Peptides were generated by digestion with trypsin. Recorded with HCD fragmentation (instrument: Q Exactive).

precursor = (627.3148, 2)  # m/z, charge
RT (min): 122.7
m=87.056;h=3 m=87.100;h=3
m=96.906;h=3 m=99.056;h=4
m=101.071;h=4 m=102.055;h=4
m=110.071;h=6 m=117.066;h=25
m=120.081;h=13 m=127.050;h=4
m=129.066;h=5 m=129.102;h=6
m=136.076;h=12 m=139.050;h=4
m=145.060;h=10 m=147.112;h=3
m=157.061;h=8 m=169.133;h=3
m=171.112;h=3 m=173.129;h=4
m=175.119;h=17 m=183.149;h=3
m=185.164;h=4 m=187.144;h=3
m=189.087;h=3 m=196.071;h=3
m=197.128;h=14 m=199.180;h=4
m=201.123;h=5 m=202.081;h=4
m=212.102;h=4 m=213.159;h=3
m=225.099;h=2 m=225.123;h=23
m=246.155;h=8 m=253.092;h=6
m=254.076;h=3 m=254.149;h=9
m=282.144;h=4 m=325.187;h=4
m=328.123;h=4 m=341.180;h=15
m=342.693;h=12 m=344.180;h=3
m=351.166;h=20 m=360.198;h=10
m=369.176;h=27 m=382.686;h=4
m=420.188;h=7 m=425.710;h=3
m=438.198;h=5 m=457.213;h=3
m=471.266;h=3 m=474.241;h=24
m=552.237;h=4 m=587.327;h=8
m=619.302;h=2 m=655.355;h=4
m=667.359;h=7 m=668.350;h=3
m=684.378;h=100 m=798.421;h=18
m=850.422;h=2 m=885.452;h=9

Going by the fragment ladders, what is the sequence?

Charge 2+ and m/z 627.3148 put the neutral mass of the precursor at 1252.615 Da.

y series, C-terminal residue first, counted from water plus a proton (19.018):
y1 175.119: +156.101 = R
y2 246.155: +71.036 = A
y3 360.198: +114.043 = N
y4 474.241: +114.043 = N
y5 587.327: +113.086 = L/I
y6 684.378: +97.051 = P
y7 798.421: +114.043 = N
y8 885.452: +87.031 = S
Intact peptide (MH+) less the final y ion: 368.17 = an unassigned stretch

Stepping through the b ions from the N-terminus, beginning from a proton (1.007):
b? 225.123: +224.116 = an unassigned stretch
b? 282.144: +57.021 = G
b? 369.176: +87.032 = S

What the steps support is [224.116]GSSNPLNNAR; they leave the rest open. L is written for L/I.

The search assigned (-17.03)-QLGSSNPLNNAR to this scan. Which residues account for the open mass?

224.116 = (-17.03)-QL (calculated 224.116)
Total: 1252.616 Da calculated, 1252.615 Da from the precursor.

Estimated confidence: very strong
Fragment annotation: 684.38 -> y6 | 369.18 -> b4 | 117.07 -> int(GS-CO) | 474.24 -> y4 | 225.12 -> b2 | 351.17 -> b4-H2O | 798.42 -> y7 | 175.12 -> y1 | 341.18 -> a4 | 197.13 -> a2 | 342.69 -> y6^2+ | 360.20 -> y3 | 145.06 -> int(GS) | 254.15 -> a3 | 885.45 -> y8 | 587.33 -> y5 | 246.16 -> y2 | 438.20 -> b5-H2O | 552.24 -> b6-H2O | 282.14 -> b3 | 212.10 -> int(NP) | 202.08 -> int(SN) | 127.05 -> int(GS-H2O) | 101.07 -> imm Q | 325.19 -> int(NPL) | 457.21 -> y4-NH3 | 87.06 -> imm N | 171.11 -> int(LG)